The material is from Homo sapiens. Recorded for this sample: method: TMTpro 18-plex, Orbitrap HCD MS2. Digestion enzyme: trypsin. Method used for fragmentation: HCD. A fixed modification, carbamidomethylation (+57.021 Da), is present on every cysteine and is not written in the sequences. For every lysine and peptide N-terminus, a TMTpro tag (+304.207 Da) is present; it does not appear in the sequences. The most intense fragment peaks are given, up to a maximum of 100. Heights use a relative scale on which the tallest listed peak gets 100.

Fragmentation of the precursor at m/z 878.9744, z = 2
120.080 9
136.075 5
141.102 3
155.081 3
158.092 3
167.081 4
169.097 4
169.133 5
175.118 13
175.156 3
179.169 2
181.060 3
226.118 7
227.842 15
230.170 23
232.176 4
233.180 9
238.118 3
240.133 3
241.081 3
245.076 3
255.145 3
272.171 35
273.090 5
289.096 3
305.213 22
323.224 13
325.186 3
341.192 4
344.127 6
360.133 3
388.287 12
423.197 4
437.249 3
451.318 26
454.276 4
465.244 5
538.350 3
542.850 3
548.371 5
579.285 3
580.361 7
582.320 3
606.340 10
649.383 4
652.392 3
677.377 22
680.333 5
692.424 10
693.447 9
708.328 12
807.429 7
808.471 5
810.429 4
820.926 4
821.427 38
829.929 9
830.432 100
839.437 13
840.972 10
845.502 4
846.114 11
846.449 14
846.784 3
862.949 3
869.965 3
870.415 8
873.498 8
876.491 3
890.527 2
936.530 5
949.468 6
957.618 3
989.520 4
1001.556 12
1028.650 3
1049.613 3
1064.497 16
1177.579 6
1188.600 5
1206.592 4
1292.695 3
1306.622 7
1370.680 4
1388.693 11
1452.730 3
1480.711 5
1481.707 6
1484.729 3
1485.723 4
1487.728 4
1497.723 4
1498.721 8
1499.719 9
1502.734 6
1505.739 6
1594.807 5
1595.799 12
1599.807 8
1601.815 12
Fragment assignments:
- 305.213: cleaved tag
- 437.249: a1
- 451.318: y1
- 465.244: b1
- 579.285: b2
- 580.361: y2
- 680.333: a3
- 693.447: y3
- 708.328: b3
- 808.471: y4
- 869.965: parent-H2O++
- 936.530: y5
- 949.468: b5
- 1049.613: y6
- 1064.497: b6
- 1177.579: b7
- 1292.695: y8
- 1306.622: b8
Peptide: CNELQDIEK (confidence 99%)
Formula: C62[13C]14H127N15[15N]4O25S; Precursor error: +1.1 ppm; Bonds covered: 8 of 8; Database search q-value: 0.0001; Neutral mass: 1755.934 Da; Stretches of unproven order: none